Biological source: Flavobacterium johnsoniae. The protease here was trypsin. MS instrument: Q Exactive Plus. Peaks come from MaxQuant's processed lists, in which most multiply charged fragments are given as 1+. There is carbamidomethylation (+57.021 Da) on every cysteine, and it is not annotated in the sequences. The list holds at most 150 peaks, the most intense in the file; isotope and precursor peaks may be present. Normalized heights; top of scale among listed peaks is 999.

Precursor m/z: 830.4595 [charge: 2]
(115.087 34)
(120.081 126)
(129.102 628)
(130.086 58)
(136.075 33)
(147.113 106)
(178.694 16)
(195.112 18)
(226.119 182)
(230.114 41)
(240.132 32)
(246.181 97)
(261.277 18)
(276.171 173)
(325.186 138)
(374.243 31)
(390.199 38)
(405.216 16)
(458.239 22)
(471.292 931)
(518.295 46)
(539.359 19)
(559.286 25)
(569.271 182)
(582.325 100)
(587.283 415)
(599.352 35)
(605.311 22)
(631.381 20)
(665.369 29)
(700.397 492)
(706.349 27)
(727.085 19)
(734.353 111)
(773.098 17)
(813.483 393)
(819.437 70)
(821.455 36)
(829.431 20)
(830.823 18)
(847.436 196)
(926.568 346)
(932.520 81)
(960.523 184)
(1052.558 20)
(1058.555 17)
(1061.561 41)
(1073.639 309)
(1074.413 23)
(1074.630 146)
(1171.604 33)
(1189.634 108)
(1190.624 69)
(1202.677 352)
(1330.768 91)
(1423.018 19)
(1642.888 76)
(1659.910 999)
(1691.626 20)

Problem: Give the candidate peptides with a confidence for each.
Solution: [-17.0265]-QAFKEFLITQPQVK
Match confidence: 99%
Other possibilities: nothing close

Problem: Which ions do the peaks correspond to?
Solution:
147.113  y(1)
246.181  y(2)
374.243  y(3)
471.292  y(4)
599.352  y(5)
700.397  y(6)
813.483  y(7)
926.568  y(8)
1073.639  y(9)
1202.677  y(10)
1330.768  y(11)
458.239  b(4)
587.283  b(5)
734.353  b(6)
847.436  b(7)
960.523  b(8)
1061.561  b(9)
1189.634  b(10)
129.102  y(1)-H2O
130.086  y(1)-NH3
582.325  y(5)-NH3
569.271  b(5)-H2O
1171.604  b(10)-H2O
559.286  a(5)
819.437  a(7)
932.520  a(8)
821.455  prec-H2O 2+
1659.910  prec
226.119  int QP
230.114  int TQ
276.171  int FK
325.186  int PQV
405.216  int FKE
518.295  int KEFL
120.081  immonium F

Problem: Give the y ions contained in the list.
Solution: y1, y2, y3, y4, y5, y6, y7, y8, y9, y10 and y11.

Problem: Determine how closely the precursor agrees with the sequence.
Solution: Since the calculated m/z is 830.4589, the error works out to +0.8 ppm.